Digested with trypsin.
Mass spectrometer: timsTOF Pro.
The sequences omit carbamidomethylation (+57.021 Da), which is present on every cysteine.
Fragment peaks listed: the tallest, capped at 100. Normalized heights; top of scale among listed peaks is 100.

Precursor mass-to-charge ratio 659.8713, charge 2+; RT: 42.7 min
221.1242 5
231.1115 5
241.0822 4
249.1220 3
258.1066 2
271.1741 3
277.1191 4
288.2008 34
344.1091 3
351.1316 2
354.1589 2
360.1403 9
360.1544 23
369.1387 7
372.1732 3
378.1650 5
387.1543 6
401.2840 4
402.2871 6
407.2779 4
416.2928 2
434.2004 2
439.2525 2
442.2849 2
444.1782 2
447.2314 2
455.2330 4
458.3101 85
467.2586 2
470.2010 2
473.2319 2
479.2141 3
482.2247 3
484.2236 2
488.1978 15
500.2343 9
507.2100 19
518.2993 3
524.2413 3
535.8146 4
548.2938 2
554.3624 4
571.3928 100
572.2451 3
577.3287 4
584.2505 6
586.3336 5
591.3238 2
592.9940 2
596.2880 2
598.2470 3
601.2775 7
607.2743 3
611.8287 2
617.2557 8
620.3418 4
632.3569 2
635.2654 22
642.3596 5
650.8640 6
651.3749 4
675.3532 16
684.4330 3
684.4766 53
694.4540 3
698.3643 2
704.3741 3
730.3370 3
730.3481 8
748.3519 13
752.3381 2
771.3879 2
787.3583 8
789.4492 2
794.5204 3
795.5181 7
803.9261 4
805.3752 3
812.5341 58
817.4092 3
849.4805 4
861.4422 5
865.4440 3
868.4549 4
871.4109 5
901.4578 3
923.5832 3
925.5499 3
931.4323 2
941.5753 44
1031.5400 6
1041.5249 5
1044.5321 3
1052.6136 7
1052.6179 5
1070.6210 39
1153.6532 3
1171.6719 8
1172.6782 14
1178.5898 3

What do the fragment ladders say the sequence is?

Neutral precursor mass: 1317.728 Da, from m/z 659.8713 at charge 2+.

y-ion ladder, read starting at the C-terminus, from H2O plus a proton (19.018):
y2 288.2008: +269.1830 = a gap that could be L/I + R
y3 401.2840: +113.0832 = L/I
y4 458.3101: +57.0261 = G
y5 571.3928: +113.0827 = L/I
y6 684.4766: +113.0838 = L/I
y7 812.5341: +128.0575 = Q
y8 941.5753: +129.0412 = E
y9 1070.6210: +129.0457 = E
y10 1171.6719: +101.0509 = T
How far from the last y ion to MH+? 147.06 = F

Here is the b series, read from the N-terminus and starting from a proton (1.007):
b2 249.1220: +248.1147 = a gap that could be F + T
b3 378.1650: +129.0430 = E
b4 507.2100: +129.0450 = E
b5 635.2654: +128.0554 = Q
b6 748.3519: +113.0865 = L/I
b7 861.4422: +113.0903 = L/I
b9 1031.5400: +170.0978 = a gap that could be A + V, or G + L/I
From the last b ion to the whole peptide (MH+ - H2O): 269.18 = a gap that could be L/I + R

That gives FTEEQLLGL[269.1830 Da]; these steps do not settle the rest. Read L as L or I.

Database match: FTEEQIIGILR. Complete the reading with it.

269.1830 = LR (calculated 269.185)
Peptide mass: 1317.729 Da (calculated).

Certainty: confident
Annotation: 221.1242 = a2, 231.1115 = b2-H2O, 249.1220 = b2, 258.1066 = internal EQ, 271.1741 = y2-NH3, 288.2008 = y2, 360.1403 = internal TEE, 360.1544 = b3-H2O, 378.1650 = b3, 401.2840 = y3, 458.3101 = y4, 479.2141 = a4, 488.1978 = internal TEEQ, 500.2343 = internal EEQI, 507.2100 = b4, 535.8146 = y9++, 554.3624 = y5-NH3, 571.3928 = y5, 577.3287 = y10-H2O++, 586.3336 = y10++, 607.2743 = a5, 617.2557 = b5-H2O, 635.2654 = b5, 650.8640 = precursor-H2O++, 684.4766 = y6, 730.3370 = b6-H2O, 748.3519 = b6, 795.5181 = y7-NH3, 812.5341 = y7, 861.4422 = b7, 941.5753 = y8, 1031.5400 = b9, 1052.6136 = y9-H2O, 1070.6210 = y9, 1153.6532 = y10-H2O, 1171.6719 = y10